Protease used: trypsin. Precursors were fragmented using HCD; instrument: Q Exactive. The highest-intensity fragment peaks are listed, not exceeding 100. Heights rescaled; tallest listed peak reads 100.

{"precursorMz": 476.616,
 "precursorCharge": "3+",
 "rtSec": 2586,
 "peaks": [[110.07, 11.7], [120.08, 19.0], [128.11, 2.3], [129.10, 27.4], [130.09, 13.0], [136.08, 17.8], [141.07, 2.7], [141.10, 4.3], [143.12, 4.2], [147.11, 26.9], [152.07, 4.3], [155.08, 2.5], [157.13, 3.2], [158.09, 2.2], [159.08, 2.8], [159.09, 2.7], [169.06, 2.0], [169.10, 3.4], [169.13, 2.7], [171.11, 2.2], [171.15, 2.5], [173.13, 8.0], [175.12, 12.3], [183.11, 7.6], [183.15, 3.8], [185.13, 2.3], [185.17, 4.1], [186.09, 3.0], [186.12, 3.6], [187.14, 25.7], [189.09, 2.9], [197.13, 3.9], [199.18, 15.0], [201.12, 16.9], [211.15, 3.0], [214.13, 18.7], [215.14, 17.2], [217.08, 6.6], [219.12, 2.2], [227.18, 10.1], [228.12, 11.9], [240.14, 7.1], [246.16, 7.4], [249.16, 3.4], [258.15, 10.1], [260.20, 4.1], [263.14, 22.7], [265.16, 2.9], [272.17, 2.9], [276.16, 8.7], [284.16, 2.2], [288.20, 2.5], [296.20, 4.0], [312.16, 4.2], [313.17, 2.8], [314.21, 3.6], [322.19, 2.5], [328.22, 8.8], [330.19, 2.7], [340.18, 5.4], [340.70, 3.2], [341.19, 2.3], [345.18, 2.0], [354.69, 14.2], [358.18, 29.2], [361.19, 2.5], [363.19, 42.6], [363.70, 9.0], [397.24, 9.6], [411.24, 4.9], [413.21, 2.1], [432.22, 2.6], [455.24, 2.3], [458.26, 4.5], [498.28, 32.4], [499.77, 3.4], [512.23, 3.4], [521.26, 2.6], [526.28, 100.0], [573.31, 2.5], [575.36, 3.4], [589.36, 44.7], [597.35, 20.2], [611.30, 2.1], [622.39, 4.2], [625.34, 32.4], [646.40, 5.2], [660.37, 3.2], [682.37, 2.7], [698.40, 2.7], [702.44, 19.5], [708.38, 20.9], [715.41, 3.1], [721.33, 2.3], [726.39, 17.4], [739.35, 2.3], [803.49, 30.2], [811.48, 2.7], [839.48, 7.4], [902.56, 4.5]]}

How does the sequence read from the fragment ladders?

The 3+ precursor at m/z 476.616 corresponds to a neutral mass of 1426.826 Da.

We read the y series from the C-terminus, starting from water plus a proton (19.018):
y1 147.11: +128.09 = K
y2 276.16: +129.05 = E
y3 363.19: +87.03 = S
y5 589.36: +226.17 = tentatively L/I + L/I
y6 702.44: +113.08 = L/I
y7 803.49: +101.05 = T
y8 902.56: +99.07 = V
Between the last y ion and the whole peptide (MH+): 525.27 = a stretch of undetermined residues

From the N-terminus, the b series, with one proton (1.007) as its origin:
b ion 358.18: +357.17 = a stretch of undetermined residues
b ion 455.24: +97.06 = P
b ion 526.28: +71.04 = A
b ion 625.34: +99.06 = V
b ion 726.39: +101.05 = T
b ion 839.48: +113.09 = L/I

What the steps support is {357.17}PAVTL{226.17}SEK; they leave the rest open. L stands for leucine or isoleucine, which have the same mass.

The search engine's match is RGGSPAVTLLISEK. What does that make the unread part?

357.17: RGGS, 357.176 by calculation
226.17: LI, 226.168 by calculation
Whole peptide: calculated 1426.814 Da, measured 1426.826.

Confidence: 0.99
Fragment matches: 129.10 (y1-H2O), 130.09 (y1-NH3), 141.10 (internal PA-CO), 143.12 (internal AV-CO), 147.11 (y1), 169.10 (internal PA), 171.11 (internal AV), 173.13 (internal VT-CO), 183.11 (internal VT-H2O), 187.14 (internal TL-CO), 189.09 (internal SE-CO), 197.13 (internal TL-H2O), 199.18 (internal LL-CO), 201.12 (internal VT), 215.14 (internal TL), 217.08 (internal SE), 219.12 (b5-H2O++), 227.18 (internal LL), 228.12 (b5++), 258.15 (y2-H2O), 276.16 (y2), 296.20 (internal VTL-H2O), 313.17 (b7++), 314.21 (internal VTL), 328.22 (internal TLL), 330.19 (a4), 340.18 (b4-H2O), 345.18 (y3-H2O), 354.69 (b8-H2O++), 358.18 (b4), 363.19 (y3), 363.70 (b8++), 411.24 (b9-H2O++), 455.24 (b5), 458.26 (y4-H2O), 498.28 (a6), 526.28 (b6), 589.36 (y5), 597.35 (a7), 625.34 (b7), 698.40 (a8), 702.44 (y6), 708.38 (b8-H2O), 726.39 (b8), 803.49 (y7), 811.48 (a9), 839.48 (b9), 902.56 (y8)